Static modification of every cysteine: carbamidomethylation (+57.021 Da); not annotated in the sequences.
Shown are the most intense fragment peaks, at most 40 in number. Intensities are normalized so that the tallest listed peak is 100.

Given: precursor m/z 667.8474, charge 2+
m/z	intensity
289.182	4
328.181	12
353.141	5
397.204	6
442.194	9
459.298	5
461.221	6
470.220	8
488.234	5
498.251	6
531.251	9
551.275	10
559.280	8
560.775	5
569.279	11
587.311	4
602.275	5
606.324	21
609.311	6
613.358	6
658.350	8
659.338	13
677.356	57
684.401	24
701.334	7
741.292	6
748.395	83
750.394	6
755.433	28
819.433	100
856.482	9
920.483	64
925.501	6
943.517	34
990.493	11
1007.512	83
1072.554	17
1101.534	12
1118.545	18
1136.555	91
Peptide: VVESTAAAM[+15.9949]VAAAK
Confidence: 0.99
Calculated mass: 1333.6912 Da | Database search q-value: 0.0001 | Source protein: ATP synthase subunit 9, mitochondrial (PDIGIT_LOCUS383, A0A9W4XD21) | Protein positions: 68-81 | Measured neutral mass: 1333.680 Da | Order not shown by the fragments: V10-A11, A12-K14
Annotated peaks:
y3	289.182
b3	328.181
b4-H2O	397.204
y5	459.298
b5-H2O	498.251
b6-H2O	569.279
b6	587.311
y6	606.324
y13-H2O++	609.311
y7-CH4SO	613.358
b7	658.350
p-NH3++	659.338
y7	677.356
y8-CH4SO	684.401
y8	748.395
y9-CH4SO	755.433
y9	819.433
y10-CH4SO	856.482
y10	920.483
y11-CH4SO	943.517
y11-NH3	990.493
y11	1007.512
y12-CH4SO	1072.554
y12-H2O	1118.545
y12	1136.555

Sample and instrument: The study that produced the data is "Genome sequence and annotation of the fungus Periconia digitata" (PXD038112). The biological material was derived from Periconia digitata. The sample: strain: Y3 (CNCM I-4278); material: mycelium. The proteins underwent trypsin digestion. Instrument | timsTOF Pro.